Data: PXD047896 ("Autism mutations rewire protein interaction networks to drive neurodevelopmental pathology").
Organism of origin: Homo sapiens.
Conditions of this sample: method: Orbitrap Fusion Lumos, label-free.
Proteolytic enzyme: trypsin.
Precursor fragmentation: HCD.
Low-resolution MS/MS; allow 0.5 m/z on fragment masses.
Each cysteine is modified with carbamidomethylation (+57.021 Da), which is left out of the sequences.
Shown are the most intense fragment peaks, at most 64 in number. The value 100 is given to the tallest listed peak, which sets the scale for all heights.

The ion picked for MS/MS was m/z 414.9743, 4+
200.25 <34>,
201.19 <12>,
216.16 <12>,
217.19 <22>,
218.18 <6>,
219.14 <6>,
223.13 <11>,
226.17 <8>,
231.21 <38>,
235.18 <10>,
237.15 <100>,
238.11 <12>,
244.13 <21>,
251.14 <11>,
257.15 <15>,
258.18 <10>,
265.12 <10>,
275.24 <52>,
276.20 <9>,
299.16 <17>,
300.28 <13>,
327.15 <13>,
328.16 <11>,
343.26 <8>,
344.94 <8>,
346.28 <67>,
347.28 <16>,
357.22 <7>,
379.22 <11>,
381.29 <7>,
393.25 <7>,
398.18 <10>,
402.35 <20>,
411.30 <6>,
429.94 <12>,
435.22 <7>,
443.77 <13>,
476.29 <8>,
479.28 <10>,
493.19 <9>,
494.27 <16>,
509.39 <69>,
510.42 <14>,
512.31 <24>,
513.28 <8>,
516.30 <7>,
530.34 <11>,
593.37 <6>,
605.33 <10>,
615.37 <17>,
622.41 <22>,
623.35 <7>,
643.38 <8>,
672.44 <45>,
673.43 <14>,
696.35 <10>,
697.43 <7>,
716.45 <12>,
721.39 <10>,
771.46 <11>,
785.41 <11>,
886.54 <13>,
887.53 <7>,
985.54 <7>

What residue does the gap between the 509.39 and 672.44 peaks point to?
For a gap of 163.05, the match is tyrosine (Y), with residue mass 163.06.

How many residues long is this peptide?
Residue count: 13.

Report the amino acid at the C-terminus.
K, that is, lysine.

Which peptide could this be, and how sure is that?
TYKHINEVYYAKK
ID confidence: 99%

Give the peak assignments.
y2 +KK = 275.24, y3 +A = 346.28, y4 +Y = 509.39, y5 +Y = 672.44, y6 +V = 771.46, b2 +TY = 265.12, b3 +K = 393.25, b4 +H = 530.34, b5 +I = 643.38, b6++ +N = 379.22, b7 +E = 886.54, b7++ = 443.77, b8 +V = 985.54, b4-H2O = 512.31, a2 = 237.15, a5 = 615.37, y4 isotope = 510.42, y5 isotope = 673.43, b7 isotope = 887.53

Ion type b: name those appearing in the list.
b2, b3, b4, b5, b6, b7 and b8.

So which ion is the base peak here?
It is a2 at m/z 237.15: the first 2 residues (TY), charge 1+, minus CO.